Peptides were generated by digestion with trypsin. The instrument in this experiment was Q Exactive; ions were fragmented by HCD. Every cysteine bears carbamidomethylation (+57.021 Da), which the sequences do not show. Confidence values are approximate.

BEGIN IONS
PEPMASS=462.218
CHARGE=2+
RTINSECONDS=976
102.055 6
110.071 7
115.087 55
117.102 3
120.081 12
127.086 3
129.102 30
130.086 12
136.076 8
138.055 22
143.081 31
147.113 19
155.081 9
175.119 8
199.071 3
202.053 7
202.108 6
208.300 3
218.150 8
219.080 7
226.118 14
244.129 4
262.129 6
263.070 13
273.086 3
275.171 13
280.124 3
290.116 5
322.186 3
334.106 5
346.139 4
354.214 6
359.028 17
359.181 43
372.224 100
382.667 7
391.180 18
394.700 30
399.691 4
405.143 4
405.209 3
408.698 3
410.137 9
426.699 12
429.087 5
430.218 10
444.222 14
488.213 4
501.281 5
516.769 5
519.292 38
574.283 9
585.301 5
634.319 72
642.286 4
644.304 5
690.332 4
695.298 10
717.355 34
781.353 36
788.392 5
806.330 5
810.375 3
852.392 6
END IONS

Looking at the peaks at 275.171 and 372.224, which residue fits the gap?
The peaks are 97.053 apart, matching proline (P) with residue mass 97.053.

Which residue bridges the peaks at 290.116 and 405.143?
The spacing comes out at 115.027. That corresponds to aspartate (D), residue mass 115.027.

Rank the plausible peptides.
- AAM(ox)DFPGAK | firm, 99%

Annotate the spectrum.
115.087 -> a2, 120.081 -> F immonium, 127.086 -> PG-CO internal, 129.102 -> y1-H2O, 130.086 -> y1-NH3, 143.081 -> b2, 147.113 -> y1, 155.081 -> PG internal, 218.150 -> y2, 219.080 -> AM(ox) internal, 226.118 -> b3-CH4SO, 263.070 -> M(ox)D internal, 275.171 -> y3, 290.116 -> b3, 334.106 -> AM(ox)D internal, 354.214 -> y4-H2O, 359.181 -> y7-CH4SO++, 372.224 -> y4, 382.667 -> y7-NH3++, 391.180 -> y7++, 394.700 -> y8-CH4SO++, 405.143 -> b4, 410.137 -> M(ox)DF internal, 426.699 -> y8++, 430.218 -> precursor-CH4SO++, 488.213 -> b5-CH4SO, 519.292 -> y5, 634.319 -> y6, 642.286 -> b7-CH4SO, 717.355 -> y7-CH4SO, 781.353 -> y7, 788.392 -> y8-CH4SO, 852.392 -> y8

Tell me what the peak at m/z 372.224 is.
Ion y4 is the peak at m/z 372.224: the last 4 residues (PGAK), charge 1+.

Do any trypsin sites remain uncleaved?
No.